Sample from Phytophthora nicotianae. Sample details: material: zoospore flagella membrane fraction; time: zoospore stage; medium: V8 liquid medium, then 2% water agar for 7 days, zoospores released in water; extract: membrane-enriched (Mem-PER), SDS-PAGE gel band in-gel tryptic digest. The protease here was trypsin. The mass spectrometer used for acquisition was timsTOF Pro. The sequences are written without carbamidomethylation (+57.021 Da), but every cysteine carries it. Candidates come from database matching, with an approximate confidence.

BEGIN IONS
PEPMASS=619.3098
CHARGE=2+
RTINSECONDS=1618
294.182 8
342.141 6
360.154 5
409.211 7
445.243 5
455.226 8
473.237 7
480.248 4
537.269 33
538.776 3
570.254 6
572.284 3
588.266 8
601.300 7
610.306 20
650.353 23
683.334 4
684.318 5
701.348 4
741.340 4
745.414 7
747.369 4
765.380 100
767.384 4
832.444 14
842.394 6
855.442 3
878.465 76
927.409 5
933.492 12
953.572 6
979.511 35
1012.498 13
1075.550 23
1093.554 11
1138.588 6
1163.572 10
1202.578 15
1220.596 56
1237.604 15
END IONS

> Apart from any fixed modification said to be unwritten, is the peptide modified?
No, there is none to report.

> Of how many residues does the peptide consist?
A total of 12 residues.

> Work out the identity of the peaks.
294.18  y2 +FK
409.21  y3 +D
480.25  y4 +A
537.27  y5 +G
650.35  y6 +L
765.38  y7 +D
878.47  y8 +L
979.51  y9 +T
1093.55  y10 +N
360.15  b4
473.24  b5 +L
588.27  b6 +D
701.35  b7 +L
747.37  y7-H2O
1075.55  y10-H2O
1163.57  y11-NH3
342.14  b4-H2O
455.23  b5-H2O
570.25  b6-H2O
683.33  b7-H2O
684.32  b7-NH3
741.34  b8-NH3
927.41  b10-NH3
445.24  a5
610.31  p-H2O 2+
1237.60  p

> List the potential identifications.
GSNTLDLGADFK (near certain, 99%)

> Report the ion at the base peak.
At m/z 765.380: y7, corresponding to the last 7 residues (DLGADFK), charge 1+.